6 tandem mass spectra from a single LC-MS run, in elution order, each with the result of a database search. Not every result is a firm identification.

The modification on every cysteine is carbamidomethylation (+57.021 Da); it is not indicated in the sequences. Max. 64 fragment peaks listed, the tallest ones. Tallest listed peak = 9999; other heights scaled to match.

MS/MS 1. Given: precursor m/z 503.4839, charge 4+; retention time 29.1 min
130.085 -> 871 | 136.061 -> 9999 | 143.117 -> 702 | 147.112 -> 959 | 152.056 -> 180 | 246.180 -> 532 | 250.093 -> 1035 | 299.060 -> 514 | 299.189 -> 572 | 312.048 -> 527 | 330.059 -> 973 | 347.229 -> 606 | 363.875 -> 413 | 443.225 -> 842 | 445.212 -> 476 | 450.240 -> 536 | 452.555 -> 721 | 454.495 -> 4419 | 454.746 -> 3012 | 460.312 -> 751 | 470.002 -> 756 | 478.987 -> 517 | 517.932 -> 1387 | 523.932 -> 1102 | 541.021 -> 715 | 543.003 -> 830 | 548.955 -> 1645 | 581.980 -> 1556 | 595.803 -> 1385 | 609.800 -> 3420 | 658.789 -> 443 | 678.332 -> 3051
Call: AVS[+79.9663]REDS[+79.9663]QRPGAHLTVK [fairly high, 90%]
Fragment annotation:
130.085 -> 871 y1-17 | 136.061 -> 9999 ? | 143.117 -> 702 a2 | 147.112 -> 959 y1 | 152.056 -> 180 ? | 246.180 -> 532 y2 | 250.093 -> 1035 ? | 299.060 -> 514 ? | 299.189 -> 572 y5(2+) | 312.048 -> 527 ? | 330.059 -> 973 ? | 347.229 -> 606 y3 | 363.875 -> 413 ? | 443.225 -> 842 ? | 445.212 -> 476 ? | 450.240 -> 536 ? | 452.555 -> 721 ? | 454.495 -> 4419 ? | 454.746 -> 3012 ? | 460.312 -> 751 y4 | 470.002 -> 756 ? | 478.987 -> 517 prec-98(4+) | 517.932 -> 1387 ? | 523.932 -> 1102 ? | 541.021 -> 715 ? | 543.003 -> 830 ? | 548.955 -> 1645 ? | 581.980 -> 1556 ? | 595.803 -> 1385 ? | 609.800 -> 3420 ? | 658.789 -> 443 b12-98(2+) | 678.332 -> 3051 ?

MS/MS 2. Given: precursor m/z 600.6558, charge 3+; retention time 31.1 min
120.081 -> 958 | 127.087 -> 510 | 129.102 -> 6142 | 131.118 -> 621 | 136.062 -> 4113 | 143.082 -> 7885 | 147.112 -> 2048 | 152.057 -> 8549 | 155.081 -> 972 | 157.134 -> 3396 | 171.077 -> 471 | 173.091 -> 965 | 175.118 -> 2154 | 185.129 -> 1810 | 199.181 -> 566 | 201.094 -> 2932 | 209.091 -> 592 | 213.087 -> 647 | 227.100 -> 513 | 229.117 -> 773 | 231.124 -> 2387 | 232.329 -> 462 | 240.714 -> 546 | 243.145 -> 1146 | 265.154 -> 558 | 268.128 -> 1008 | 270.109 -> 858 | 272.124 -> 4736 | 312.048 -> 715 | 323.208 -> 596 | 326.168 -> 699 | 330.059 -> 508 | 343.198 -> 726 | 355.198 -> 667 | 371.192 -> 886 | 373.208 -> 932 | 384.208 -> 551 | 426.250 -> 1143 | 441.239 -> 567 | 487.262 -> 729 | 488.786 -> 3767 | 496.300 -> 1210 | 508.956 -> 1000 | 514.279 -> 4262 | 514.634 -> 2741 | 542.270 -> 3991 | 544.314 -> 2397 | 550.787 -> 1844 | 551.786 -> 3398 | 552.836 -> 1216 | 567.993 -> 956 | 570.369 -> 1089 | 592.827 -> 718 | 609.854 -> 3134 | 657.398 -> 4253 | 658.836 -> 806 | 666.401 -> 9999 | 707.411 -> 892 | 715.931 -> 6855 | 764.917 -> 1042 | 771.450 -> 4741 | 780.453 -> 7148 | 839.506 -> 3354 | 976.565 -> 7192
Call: AAEVLNKHS[+79.9663]LSGRPLK [high, 98%]
Fragment annotation:
120.081 -> 958 ? | 127.087 -> 510 ? | 129.102 -> 6142 y1-18 | 131.118 -> 621 ? | 136.062 -> 4113 ? | 143.082 -> 7885 b2 | 147.112 -> 2048 y1 | 152.057 -> 8549 ? | 155.081 -> 972 ? | 157.134 -> 3396 ? | 171.077 -> 471 ? | 173.091 -> 965 ? | 175.118 -> 2154 ? | 185.129 -> 1810 ? | 199.181 -> 566 ? | 201.094 -> 2932 ? | 209.091 -> 592 ? | 213.087 -> 647 ? | 227.100 -> 513 ? | 229.117 -> 773 int EV | 231.124 -> 2387 ? | 232.329 -> 462 ? | 240.714 -> 546 ? | 243.145 -> 1146 int NK | 265.154 -> 558 ? | 268.128 -> 1008 ? | 270.109 -> 858 ? | 272.124 -> 4736 b3 | 312.048 -> 715 ? | 323.208 -> 596 ? | 326.168 -> 699 ? | 330.059 -> 508 ? | 343.198 -> 726 a4 | 355.198 -> 667 b7-17(2+) | 371.192 -> 886 b4 | 373.208 -> 932 ? | 384.208 -> 551 ? | 426.250 -> 1143 ? | 441.239 -> 567 ? | 487.262 -> 729 ? | 488.786 -> 3767 y9-98(2+) | 496.300 -> 1210 ? | 508.956 -> 1000 ? | 514.279 -> 4262 ? | 514.634 -> 2741 ? | 542.270 -> 3991 ? | 544.314 -> 2397 ? | 550.787 -> 1844 ? | 551.786 -> 3398 ? | 552.836 -> 1216 y10-98(2+) | 567.993 -> 956 prec-98(3+) | 570.369 -> 1089 y5 | 592.827 -> 718 y10-18(2+) | 609.854 -> 3134 y11-98(2+) | 657.398 -> 4253 y6 | 658.836 -> 806 y11(2+) | 666.401 -> 9999 y12-98(2+) | 707.411 -> 892 ? | 715.931 -> 6855 y13-98(2+) | 764.917 -> 1042 y13(2+) | 771.450 -> 4741 ? | 780.453 -> 7148 y14-98(2+) | 839.506 -> 3354 y8-98 | 976.565 -> 7192 y9-98

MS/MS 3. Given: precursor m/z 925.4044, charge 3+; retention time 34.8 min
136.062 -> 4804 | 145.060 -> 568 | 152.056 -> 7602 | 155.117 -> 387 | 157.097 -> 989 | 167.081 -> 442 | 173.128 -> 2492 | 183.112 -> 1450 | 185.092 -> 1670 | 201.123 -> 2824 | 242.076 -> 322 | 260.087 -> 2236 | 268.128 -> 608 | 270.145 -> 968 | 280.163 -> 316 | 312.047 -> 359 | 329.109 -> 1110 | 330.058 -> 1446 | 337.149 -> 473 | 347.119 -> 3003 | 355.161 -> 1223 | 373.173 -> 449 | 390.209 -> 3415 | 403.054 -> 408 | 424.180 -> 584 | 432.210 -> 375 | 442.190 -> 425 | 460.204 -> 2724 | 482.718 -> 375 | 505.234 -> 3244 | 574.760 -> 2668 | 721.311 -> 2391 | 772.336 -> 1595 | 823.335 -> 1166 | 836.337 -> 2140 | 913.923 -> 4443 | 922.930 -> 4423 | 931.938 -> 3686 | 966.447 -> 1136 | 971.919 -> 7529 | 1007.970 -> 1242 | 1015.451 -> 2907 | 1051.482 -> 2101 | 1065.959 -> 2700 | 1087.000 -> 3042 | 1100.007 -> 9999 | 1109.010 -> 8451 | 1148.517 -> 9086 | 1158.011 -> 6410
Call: LSSGDPSTSPSLSQTT[+79.9663]PSKDTDDQSR [low, 55%]; alternatively LSSGDPSTSPSLS[+79.9663]QTTPSKDTDDQSR [very low, 25%]; alternatively LSSGDPSTSPSLSQT[+79.9663]TPSKDTDDQSR [very low, 15%]
Fragment annotation for the leading candidate:
136.062 -> 4804 ? | 145.060 -> 568 int SG | 152.056 -> 7602 ? | 155.117 -> 387 ? | 157.097 -> 989 int PS-28 | 167.081 -> 442 int PS-18 | 173.128 -> 2492 a2 | 183.112 -> 1450 b2-18 | 185.092 -> 1670 int PS | 201.123 -> 2824 b2 | 242.076 -> 322 int SGD-18 | 260.087 -> 2236 int SGD | 268.128 -> 608 ? | 270.145 -> 968 b3-18 | 280.163 -> 316 ? | 312.047 -> 359 ? | 329.109 -> 1110 ? | 330.058 -> 1446 ? | 337.149 -> 473 ? | 347.119 -> 3003 int SSGD | 355.161 -> 1223 ? | 373.173 -> 449 int PSTS | 390.209 -> 3415 y3 | 403.054 -> 408 ? | 424.180 -> 584 ? | 432.210 -> 375 a5 | 442.190 -> 425 b5-18 | 460.204 -> 2724 b5 | 482.718 -> 375 y8(2+) | 505.234 -> 3244 y4 | 574.760 -> 2668 y10(2+) | 721.311 -> 2391 y6 | 772.336 -> 1595 ? | 823.335 -> 1166 y14(2+) | 836.337 -> 2140 y7 | 913.923 -> 4443 ? | 922.930 -> 4423 y17-98(2+) | 931.938 -> 3686 ? | 966.447 -> 1136 y18-98(2+) | 971.919 -> 7529 y17(2+) | 1007.970 -> 1242 ? | 1015.451 -> 2907 y18(2+) | 1051.482 -> 2101 ? | 1065.959 -> 2700 y19(2+) | 1087.000 -> 3042 ? | 1100.007 -> 9999 ? | 1109.010 -> 8451 y21-98(2+) | 1148.517 -> 9086 y10 | 1158.011 -> 6410 y21(2+)

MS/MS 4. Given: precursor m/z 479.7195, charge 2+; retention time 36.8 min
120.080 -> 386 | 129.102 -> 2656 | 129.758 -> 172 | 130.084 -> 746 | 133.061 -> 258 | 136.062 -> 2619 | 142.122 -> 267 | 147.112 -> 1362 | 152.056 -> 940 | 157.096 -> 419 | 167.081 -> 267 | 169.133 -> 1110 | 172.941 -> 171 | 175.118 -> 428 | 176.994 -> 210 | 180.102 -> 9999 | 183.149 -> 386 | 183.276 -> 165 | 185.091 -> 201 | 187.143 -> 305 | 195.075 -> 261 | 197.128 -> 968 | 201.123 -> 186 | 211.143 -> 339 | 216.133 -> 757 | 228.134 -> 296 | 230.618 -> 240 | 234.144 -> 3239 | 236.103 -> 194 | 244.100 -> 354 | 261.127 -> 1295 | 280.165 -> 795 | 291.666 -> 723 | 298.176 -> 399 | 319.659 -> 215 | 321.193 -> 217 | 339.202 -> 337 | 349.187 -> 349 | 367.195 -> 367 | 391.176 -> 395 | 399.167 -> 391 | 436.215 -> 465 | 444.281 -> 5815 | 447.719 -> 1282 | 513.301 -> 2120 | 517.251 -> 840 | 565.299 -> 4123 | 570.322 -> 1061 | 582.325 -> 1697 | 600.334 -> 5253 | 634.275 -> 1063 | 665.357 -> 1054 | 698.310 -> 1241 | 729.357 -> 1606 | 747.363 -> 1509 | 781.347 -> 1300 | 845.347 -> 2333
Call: IM[+15.9949]SS[+79.9663]PLSK [fairly high, 95%]
Fragment annotation:
120.080 -> 386 ? | 129.102 -> 2656 y1-18 | 129.758 -> 172 ? | 130.084 -> 746 y1-17 | 133.061 -> 258 ? | 136.062 -> 2619 ? | 142.122 -> 267 ? | 147.112 -> 1362 y1 | 152.056 -> 940 ? | 157.096 -> 419 ? | 167.081 -> 267 ? | 169.133 -> 1110 ? | 172.941 -> 171 ? | 175.118 -> 428 ? | 176.994 -> 210 ? | 180.102 -> 9999 ? | 183.149 -> 386 ? | 183.276 -> 165 ? | 185.091 -> 201 ? | 187.143 -> 305 ? | 195.075 -> 261 ? | 197.128 -> 968 b2-64 | 201.123 -> 186 ? | 211.143 -> 339 ? | 216.133 -> 757 y2-18 | 228.134 -> 296 ? | 230.618 -> 240 ? | 234.144 -> 3239 y2 | 236.103 -> 194 ? | 244.100 -> 354 ? | 261.127 -> 1295 b2 | 280.165 -> 795 int PLS-18 | 291.666 -> 723 ? | 298.176 -> 399 int PLS | 319.659 -> 215 ? | 321.193 -> 217 ? | 339.202 -> 337 ? | 349.187 -> 349 ? | 367.195 -> 367 ? | 391.176 -> 395 ? | 399.167 -> 391 ? | 436.215 -> 465 ? | 444.281 -> 5815 y4 | 447.719 -> 1282 prec-64(2+) | 513.301 -> 2120 y5-98 | 517.251 -> 840 ? | 565.299 -> 4123 ? | 570.322 -> 1061 ? | 582.325 -> 1697 ? | 600.334 -> 5253 y6-98 | 634.275 -> 1063 ? | 665.357 -> 1054 ? | 698.310 -> 1241 y6 | 729.357 -> 1606 ? | 747.363 -> 1509 y7-98 | 781.347 -> 1300 y7-64 | 845.347 -> 2333 y7

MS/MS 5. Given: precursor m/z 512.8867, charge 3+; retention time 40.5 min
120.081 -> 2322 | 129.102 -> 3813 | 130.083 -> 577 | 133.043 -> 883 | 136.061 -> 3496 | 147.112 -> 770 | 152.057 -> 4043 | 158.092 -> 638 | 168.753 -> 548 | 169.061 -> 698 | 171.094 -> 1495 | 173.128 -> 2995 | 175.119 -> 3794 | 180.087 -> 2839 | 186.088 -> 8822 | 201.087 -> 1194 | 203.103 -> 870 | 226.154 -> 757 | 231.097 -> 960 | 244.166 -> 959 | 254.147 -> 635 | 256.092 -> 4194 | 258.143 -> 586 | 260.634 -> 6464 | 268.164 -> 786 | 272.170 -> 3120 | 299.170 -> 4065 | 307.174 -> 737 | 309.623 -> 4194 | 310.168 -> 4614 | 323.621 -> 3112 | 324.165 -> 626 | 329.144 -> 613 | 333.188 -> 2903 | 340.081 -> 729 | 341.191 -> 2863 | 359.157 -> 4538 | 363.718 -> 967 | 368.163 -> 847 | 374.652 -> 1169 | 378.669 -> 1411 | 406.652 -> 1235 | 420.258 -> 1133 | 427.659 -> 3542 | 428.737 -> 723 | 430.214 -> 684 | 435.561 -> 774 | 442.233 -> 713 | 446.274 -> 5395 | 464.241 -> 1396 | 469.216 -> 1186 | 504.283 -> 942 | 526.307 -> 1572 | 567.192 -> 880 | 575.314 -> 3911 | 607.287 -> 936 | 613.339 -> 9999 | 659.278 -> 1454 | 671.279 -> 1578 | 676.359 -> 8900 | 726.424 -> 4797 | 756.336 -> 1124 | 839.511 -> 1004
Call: SRSS[+79.9663]S[+79.9663]PVTELASR [very low, 35%]; alternatively S[+79.9663]RSSS[+79.9663]PVTELASR [very low, 25%]; alternatively SRS[+79.9663]SS[+79.9663]PVTELASR [very low, 20%]; alternatively S[+79.9663]RSS[+79.9663]SPVTELASR [very low, 5%]
Fragment annotation for the leading candidate:
120.081 -> 2322 ? | 129.102 -> 3813 ? | 130.083 -> 577 ? | 133.043 -> 883 ? | 136.061 -> 3496 ? | 147.112 -> 770 ? | 152.057 -> 4043 ? | 158.092 -> 638 y1-17 | 168.753 -> 548 ? | 169.061 -> 698 ? | 171.094 -> 1495 ? | 173.128 -> 2995 ? | 175.119 -> 3794 y1 | 180.087 -> 2839 ? | 186.088 -> 8822 ? | 201.087 -> 1194 ? | 203.103 -> 870 ? | 226.154 -> 757 ? | 231.097 -> 960 ? | 244.166 -> 959 ? | 254.147 -> 635 ? | 256.092 -> 4194 ? | 258.143 -> 586 ? | 260.634 -> 6464 ? | 268.164 -> 786 ? | 272.170 -> 3120 ? | 299.170 -> 4065 ? | 307.174 -> 737 ? | 309.623 -> 4194 ? | 310.168 -> 4614 ? | 323.621 -> 3112 ? | 324.165 -> 626 ? | 329.144 -> 613 ? | 333.188 -> 2903 y3 | 340.081 -> 729 ? | 341.191 -> 2863 ? | 359.157 -> 4538 ? | 363.718 -> 967 ? | 368.163 -> 847 ? | 374.652 -> 1169 ? | 378.669 -> 1411 ? | 406.652 -> 1235 ? | 420.258 -> 1133 ? | 427.659 -> 3542 ? | 428.737 -> 723 ? | 430.214 -> 684 ? | 435.561 -> 774 ? | 442.233 -> 713 ? | 446.274 -> 5395 y4 | 464.241 -> 1396 ? | 469.216 -> 1186 ? | 504.283 -> 942 ? | 526.307 -> 1572 ? | 567.192 -> 880 b5-98 | 575.314 -> 3911 y5 | 607.287 -> 936 ? | 613.339 -> 9999 ? | 659.278 -> 1454 ? | 671.279 -> 1578 ? | 676.359 -> 8900 y6 | 726.424 -> 4797 ? | 756.336 -> 1124 ? | 839.511 -> 1004 ?

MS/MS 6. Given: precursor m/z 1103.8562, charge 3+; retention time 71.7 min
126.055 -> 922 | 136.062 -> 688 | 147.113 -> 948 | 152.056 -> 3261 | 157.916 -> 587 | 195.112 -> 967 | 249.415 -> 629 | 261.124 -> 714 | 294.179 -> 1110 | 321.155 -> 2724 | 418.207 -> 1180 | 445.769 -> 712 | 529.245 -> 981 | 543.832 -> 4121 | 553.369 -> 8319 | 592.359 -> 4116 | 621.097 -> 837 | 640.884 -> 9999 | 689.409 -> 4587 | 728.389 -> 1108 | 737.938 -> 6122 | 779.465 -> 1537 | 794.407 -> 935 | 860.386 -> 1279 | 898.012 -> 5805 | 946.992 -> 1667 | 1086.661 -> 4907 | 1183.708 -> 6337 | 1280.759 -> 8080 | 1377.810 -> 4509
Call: YPLCSADAAVS[+79.9663]TTPPGS[+79.9663]PPPPPPLPEPPVLK [very low, 30%]; alternatively YPLCS[+79.9663]ADAAVSTTPPGS[+79.9663]PPPPPPLPEPPVLK [very low, 30%]; alternatively YPLCSADAAVSTT[+79.9663]PPGS[+79.9663]PPPPPPLPEPPVLK [very low, 20%]; alternatively YPLCSADAAVST[+79.9663]TPPGS[+79.9663]PPPPPPLPEPPVLK [very low, 5%]
Fragment annotation for the leading candidate:
126.055 -> 922 ? | 136.062 -> 688 ? | 147.113 -> 948 y1 | 152.056 -> 3261 ? | 157.916 -> 587 ? | 195.112 -> 967 int PP | 249.415 -> 629 ? | 261.124 -> 714 b2 | 294.179 -> 1110 int PPV | 321.155 -> 2724 ? | 418.207 -> 1180 ? | 445.769 -> 712 ? | 529.245 -> 981 int PLCSA | 543.832 -> 4121 y10(2+) | 553.369 -> 8319 y5 | 592.359 -> 4116 y11(2+) | 621.097 -> 837 ? | 640.884 -> 9999 y12(2+) | 689.409 -> 4587 y13(2+) | 728.389 -> 1108 ? | 737.938 -> 6122 y14(2+) | 779.465 -> 1537 y7 | 794.407 -> 935 ? | 860.386 -> 1279 ? | 898.012 -> 5805 y18-98(2+) | 946.992 -> 1667 y18(2+) | 1086.661 -> 4907 y10 | 1183.708 -> 6337 y11 | 1280.759 -> 8080 y12 | 1377.810 -> 4509 y13

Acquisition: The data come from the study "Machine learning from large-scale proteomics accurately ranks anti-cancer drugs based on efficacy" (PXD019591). organism=Homo sapiens. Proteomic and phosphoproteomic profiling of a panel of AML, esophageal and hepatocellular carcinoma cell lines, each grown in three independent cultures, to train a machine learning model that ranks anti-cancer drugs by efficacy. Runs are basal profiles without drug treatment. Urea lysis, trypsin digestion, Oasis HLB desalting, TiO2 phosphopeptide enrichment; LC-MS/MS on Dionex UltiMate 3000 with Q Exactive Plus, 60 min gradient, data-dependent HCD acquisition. Sample details: material: cancer cell line. Proteins were proteolysed with trypsin. The measurements were made on Q Exactive Plus.